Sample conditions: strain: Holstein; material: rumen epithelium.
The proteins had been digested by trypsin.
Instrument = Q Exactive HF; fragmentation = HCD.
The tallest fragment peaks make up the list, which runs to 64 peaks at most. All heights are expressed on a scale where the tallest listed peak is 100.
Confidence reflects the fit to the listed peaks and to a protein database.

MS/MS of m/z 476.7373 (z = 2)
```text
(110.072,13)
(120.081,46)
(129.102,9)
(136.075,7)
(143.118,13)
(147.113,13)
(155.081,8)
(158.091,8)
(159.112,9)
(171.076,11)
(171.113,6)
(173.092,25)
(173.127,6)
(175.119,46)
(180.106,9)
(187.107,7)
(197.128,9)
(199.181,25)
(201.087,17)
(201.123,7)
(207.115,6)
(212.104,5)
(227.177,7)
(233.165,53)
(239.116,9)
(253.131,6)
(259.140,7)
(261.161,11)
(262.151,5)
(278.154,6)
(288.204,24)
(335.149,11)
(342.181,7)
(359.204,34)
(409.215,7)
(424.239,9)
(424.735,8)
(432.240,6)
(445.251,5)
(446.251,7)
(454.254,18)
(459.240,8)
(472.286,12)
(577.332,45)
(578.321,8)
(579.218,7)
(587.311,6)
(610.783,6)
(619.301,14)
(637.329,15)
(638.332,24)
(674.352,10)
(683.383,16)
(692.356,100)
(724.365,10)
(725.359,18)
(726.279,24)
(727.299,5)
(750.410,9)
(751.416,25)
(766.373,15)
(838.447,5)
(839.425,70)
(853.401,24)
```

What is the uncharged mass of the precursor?
M = (m/z − 1.00728) × 2 = 951.460 Da.

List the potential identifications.
VSFTDDIR (very high)

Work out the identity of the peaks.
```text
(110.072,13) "unassigned"
(120.081,46) "imm. F"
(129.102,9) "unassigned"
(136.075,7) "unassigned"
(143.118,13) "unassigned"
(147.113,13) "unassigned"
(155.081,8) "unassigned"
(158.091,8) "y1-NH3"
(159.112,9) "a2"
(171.076,11) "unassigned"
(171.113,6) "unassigned"
(173.092,25) "unassigned"
(173.127,6) "unassigned"
(175.119,46) "y1"
(180.106,9) "unassigned"
(187.107,7) "b2"
(197.128,9) "unassigned"
(199.181,25) "unassigned"
(201.087,17) "unassigned"
(201.123,7) "unassigned"
(207.115,6) "unassigned"
(212.104,5) "unassigned"
(227.177,7) "unassigned"
(233.165,53) "unassigned"
(239.116,9) "unassigned"
(253.131,6) "unassigned"
(259.140,7) "unassigned"
(261.161,11) "unassigned"
(262.151,5) "unassigned"
(278.154,6) "unassigned"
(288.204,24) "y2"
(335.149,11) "unassigned"
(342.181,7) "unassigned"
(359.204,34) "unassigned"
(409.215,7) "unassigned"
(424.239,9) "unassigned"
(424.735,8) "unassigned"
(432.240,6) "unassigned"
(445.251,5) "unassigned"
(446.251,7) "unassigned"
(454.254,18) "unassigned"
(459.240,8) "unassigned"
(472.286,12) "unassigned"
(577.332,45) "unassigned"
(578.321,8) "unassigned"
(579.218,7) "unassigned"
(587.311,6) "unassigned"
(610.783,6) "unassigned"
(619.301,14) "y5"
(637.329,15) "unassigned"
(638.332,24) "unassigned"
(674.352,10) "unassigned"
(683.383,16) "unassigned"
(692.356,100) "unassigned"
(724.365,10) "unassigned"
(725.359,18) "unassigned"
(726.279,24) "unassigned"
(727.299,5) "unassigned"
(750.410,9) "unassigned"
(751.416,25) "unassigned"
(766.373,15) "y6"
(838.447,5) "unassigned"
(839.425,70) "unassigned"
(853.401,24) "y7"
```